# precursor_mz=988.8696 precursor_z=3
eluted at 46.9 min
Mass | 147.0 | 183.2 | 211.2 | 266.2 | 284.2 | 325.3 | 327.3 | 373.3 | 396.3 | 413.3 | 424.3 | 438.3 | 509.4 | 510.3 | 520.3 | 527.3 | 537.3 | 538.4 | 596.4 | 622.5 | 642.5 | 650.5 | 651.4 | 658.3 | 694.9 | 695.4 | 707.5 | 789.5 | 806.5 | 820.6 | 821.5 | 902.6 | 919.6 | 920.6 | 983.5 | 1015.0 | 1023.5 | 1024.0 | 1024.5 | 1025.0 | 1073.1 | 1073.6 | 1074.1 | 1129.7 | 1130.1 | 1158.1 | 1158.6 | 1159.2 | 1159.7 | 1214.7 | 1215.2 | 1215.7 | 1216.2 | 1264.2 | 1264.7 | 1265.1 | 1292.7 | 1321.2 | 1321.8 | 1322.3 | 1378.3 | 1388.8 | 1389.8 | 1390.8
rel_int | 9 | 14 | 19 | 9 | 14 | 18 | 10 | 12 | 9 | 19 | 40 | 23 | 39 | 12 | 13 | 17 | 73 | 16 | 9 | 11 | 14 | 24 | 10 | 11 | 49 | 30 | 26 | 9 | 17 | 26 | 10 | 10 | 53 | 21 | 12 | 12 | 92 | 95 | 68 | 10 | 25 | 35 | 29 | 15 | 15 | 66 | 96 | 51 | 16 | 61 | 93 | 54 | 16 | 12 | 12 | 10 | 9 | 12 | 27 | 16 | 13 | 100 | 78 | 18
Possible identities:
- LPINVIGIVPSVENMPGGESYRPGDIIK (probable, 90%)
Bonds covered: 12 of 27
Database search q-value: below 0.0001
Precursor neutral mass: 2963.587 Da
Residues the ladder does not order: L1-P2, P10-M15, P16-R22, P23-D25
Annotated peaks: 147.0 y1; 373.3 y3; 642.5 y6; 1388.8 y13; 694.9 y13++; 1023.5 y19++; 1073.1 y20++; 1129.7 y21++; 1158.1 y22++; 1214.7 y23++; 1264.2 y24++; 1321.2 y25++; 211.2 b2; 438.3 b4; 537.3 b5; 650.5 b6; 707.5 b7; 820.6 b8; 919.6 b9; 527.3 y5-H2O; 520.3 b5-NH3; 902.6 b9-NH3; 183.2 a2; 622.5 a6; 538.4 b5 iso1; 651.4 b6 iso1; 821.5 b8 iso1; 920.6 b9 iso1; 1389.8 y13 iso1

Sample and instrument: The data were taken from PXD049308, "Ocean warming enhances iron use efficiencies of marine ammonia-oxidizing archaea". The sample was sourced from Nitrosopumilus maritimus SCM1. Sample conditions: strain: SCM1; material: whole cells; medium: trace metal clean medium with 1 mM ammonia. The proteins underwent trypsin digestion. Mass spectrometer used: Orbitrap Fusion. The fragment scans are low resolution (about ±0.5 m/z).